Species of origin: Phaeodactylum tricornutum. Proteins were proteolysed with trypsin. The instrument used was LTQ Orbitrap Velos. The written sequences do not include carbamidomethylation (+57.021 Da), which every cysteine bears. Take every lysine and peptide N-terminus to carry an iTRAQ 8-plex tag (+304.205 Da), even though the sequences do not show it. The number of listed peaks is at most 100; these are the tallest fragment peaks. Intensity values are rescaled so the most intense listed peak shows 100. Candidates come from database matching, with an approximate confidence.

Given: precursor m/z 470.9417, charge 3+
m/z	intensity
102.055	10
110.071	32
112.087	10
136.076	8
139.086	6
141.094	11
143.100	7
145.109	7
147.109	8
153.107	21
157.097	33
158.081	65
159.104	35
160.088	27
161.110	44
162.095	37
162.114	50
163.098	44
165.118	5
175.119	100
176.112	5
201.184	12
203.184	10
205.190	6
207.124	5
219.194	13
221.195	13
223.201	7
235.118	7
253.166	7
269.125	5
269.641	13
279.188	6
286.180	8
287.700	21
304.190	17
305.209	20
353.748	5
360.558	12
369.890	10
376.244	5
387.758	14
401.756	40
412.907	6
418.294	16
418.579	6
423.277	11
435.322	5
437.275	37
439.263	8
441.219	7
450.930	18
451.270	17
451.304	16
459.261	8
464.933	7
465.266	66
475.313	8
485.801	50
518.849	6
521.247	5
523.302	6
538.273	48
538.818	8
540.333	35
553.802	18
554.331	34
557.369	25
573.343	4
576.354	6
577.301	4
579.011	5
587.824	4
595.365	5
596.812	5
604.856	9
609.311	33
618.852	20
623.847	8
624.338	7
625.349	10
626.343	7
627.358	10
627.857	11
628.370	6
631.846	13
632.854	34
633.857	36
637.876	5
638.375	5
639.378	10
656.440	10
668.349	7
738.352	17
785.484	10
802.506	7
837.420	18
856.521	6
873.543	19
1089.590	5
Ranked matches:
  IRVEAPHER: high
Molecular formula: C54[13C]7H103N20[15N]O17
Precursor error: -0.9 ppm
Bonds covered: 8 of 8
Measured neutral mass: 1409.803 Da
Order not fixed by the main ion series: none
Matched peaks:
m/z 175.119: y1
m/z 441.219: y3
m/z 538.273: y4
m/z 269.641: y4++
m/z 609.311: y5
m/z 738.352: y6
m/z 837.420: y7
m/z 418.294: b1
m/z 287.700: b2++
m/z 802.506: b4
m/z 401.756: b4++
m/z 873.543: b5
m/z 437.275: b5++
m/z 485.801: b6++
m/z 554.331: b7++
m/z 618.852: b8++
m/z 521.247: y4-NH3
m/z 557.369: b2-NH3
m/z 279.188: b2-NH3++
m/z 656.440: b3-NH3
m/z 785.484: b4-NH3
m/z 856.521: b5-NH3
m/z 464.933: p-H2O+++
m/z 465.266: p-NH3+++
m/z 102.055: imm(E)
m/z 110.071: imm(H)
m/z 112.087: imm(R-NH3)
m/z 305.209: tag ion